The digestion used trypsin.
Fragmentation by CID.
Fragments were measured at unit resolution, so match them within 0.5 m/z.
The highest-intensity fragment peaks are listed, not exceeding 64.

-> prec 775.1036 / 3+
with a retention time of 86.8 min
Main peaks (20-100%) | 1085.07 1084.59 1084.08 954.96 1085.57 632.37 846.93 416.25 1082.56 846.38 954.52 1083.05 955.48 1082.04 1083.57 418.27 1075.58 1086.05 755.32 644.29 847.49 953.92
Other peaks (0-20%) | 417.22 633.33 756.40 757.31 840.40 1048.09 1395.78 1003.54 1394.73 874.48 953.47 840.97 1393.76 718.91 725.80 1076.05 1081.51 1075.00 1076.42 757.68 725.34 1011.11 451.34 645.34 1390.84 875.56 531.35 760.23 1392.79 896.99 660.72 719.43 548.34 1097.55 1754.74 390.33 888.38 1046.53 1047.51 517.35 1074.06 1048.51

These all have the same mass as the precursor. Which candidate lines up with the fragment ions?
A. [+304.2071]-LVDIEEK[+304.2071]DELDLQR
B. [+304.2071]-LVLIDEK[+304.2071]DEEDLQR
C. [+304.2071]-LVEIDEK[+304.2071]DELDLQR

Best fit: A
b and y ions matched in the spectrum: 19 for A, 11 for B and 17 for C.

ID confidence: 99%
Matched peaks: 390.33: a1; 416.25: y3; 417.22: y3 isotope; 418.27: b1; 517.35: b2; 531.35: y4; 632.37: b3; 633.33: b3 isotope; 644.29: y5; 645.34: y5 isotope; 660.72: y8++; 718.91: b7++; 725.80: y9++; 755.32: y6-H2O; 840.40: b9++; 846.93: y11++; 874.48: b5; 875.56: b5 isotope; 888.38: y7; 896.99: b10++; 953.92: y13++; 954.96: b11++; 1003.54: b6; 1011.11: b12++; 1075.58: b13++